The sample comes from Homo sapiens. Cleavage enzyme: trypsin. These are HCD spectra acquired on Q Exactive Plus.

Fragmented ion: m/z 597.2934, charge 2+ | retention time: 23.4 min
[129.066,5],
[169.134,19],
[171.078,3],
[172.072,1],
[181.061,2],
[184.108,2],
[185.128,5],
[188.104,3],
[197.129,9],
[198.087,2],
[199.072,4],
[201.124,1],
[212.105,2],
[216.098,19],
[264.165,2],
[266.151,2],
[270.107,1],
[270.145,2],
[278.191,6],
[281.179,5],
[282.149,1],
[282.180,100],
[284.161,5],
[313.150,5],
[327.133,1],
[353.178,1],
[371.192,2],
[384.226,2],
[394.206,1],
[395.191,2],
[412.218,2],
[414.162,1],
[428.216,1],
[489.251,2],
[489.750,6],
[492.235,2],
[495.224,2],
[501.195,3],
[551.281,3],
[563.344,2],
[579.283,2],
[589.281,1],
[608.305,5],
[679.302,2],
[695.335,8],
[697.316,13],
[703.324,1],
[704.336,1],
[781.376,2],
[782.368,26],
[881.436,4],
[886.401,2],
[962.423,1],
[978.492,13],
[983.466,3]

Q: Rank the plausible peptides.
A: TNPVSSGPGDPR[Label:13C(6)15N(4)]
How sure: 0.99
Could also be: -

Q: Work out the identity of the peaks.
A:
int PV-28: 169.13
int NP-28: 184.11
y1: 185.13
a2: 188.10
int PV: 197.13
b2-18: 198.09
b2-17: 199.07
int NP: 212.11
b2: 216.10
int PVS-18: 266.15
int PGD: 270.11
y2: 282.18
int PVS: 284.16
b3: 313.15
int GPGD: 327.13
int PVSS: 371.19
a4: 384.23
b4-18: 394.21
b4-17: 395.19
b4: 412.22
int PVSSG: 428.22
y10^2+: 489.75
y5: 551.28
y6: 608.31
y7: 695.34
y8: 782.37
y9: 881.44
y10: 978.49

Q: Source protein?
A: G protein-regulated inducer of neurite outgrowth 1 (GPRIN1, Q7Z2K8), residues 487 to 498.

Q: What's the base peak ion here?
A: The peak at m/z 282.180 is assigned to y2, which represents the last 2 residues (PR), charge 1+.

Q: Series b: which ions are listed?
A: b2, b3 and b4.

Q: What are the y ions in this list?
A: y1, y2, y5, y6, y7, y8, y9 and y10.